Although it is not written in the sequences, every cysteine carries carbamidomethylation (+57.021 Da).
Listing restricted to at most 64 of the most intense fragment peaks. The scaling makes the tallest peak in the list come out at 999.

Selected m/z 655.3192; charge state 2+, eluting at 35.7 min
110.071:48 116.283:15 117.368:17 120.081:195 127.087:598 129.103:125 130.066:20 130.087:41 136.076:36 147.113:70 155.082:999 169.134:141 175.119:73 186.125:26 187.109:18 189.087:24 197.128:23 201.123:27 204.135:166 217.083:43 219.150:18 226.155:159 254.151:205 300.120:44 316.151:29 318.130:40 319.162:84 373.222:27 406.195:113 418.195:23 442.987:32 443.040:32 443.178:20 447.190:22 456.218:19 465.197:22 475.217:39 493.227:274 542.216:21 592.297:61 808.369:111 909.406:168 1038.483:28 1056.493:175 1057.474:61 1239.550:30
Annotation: immonium F = 120.081; a(2) = 127.087; y(1)-H2O = 129.103; y(1)-NH3 = 130.087; y(1) = 147.113; b(2) = 155.082; int(PV-CO) = 169.134; y(2)-H2O = 186.125; y(2)-NH3 = 187.109; int(TS) = 189.087; int(PV) = 197.128; y(2) = 204.135; int(SE) = 217.083; a(3) = 226.155; b(3) = 254.151; int(TSE-H2O) = 300.120; int(SEV) = 316.151; int(TSE) = 318.130; y(3) = 319.162; y(4) = 406.195; int(FTSE) = 465.197; y(5)-H2O = 475.217; y(5) = 493.227; y(6) = 592.297; y(8) = 808.369; y(10)-H2O = 1038.483; y(10) = 1056.493
Best candidate: GPVFTSEVSSDGK
How sure: 0.99
Alternatives: none in contention
Elemental formula: C56H88N14O22 | Matched intensity: 84% | Measured neutral mass: 1308.624 Da

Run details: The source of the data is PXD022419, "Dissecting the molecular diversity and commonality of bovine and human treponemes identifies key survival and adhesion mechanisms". Conditions of this sample: material: cell pellet. Proteins were cut into peptides with trypsin. Note that the instrument was Q Exactive.